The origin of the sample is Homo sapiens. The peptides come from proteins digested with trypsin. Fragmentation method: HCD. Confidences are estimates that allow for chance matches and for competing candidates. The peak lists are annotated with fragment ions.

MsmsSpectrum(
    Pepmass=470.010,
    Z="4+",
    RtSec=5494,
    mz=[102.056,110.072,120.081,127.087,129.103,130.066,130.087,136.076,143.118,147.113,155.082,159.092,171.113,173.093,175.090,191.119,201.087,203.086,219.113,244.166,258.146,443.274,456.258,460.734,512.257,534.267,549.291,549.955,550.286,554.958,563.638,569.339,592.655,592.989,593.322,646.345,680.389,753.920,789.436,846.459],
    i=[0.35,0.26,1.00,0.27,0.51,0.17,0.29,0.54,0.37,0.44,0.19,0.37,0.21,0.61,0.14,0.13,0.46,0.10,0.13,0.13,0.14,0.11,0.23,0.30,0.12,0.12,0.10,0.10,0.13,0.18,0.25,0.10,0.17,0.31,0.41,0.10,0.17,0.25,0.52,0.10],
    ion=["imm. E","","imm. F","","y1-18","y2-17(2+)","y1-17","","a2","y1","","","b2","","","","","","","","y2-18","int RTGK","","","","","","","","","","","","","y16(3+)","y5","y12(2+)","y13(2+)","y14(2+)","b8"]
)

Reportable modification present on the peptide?
No modification to report.

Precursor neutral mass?
Computed: 1876.011 Da. Method: (m/z − 1.00728) × 4.

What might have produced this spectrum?
VAEAFARTGKSIEQLEK
Confidence in the match: 0.99

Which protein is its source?
Glycerol-3-phosphate dehydrogenase [NAD(+)], cytoplasmic (GPD1, P21695), residues 273 to 289.

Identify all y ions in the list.
y1, y5, y12, y13, y14 and y16.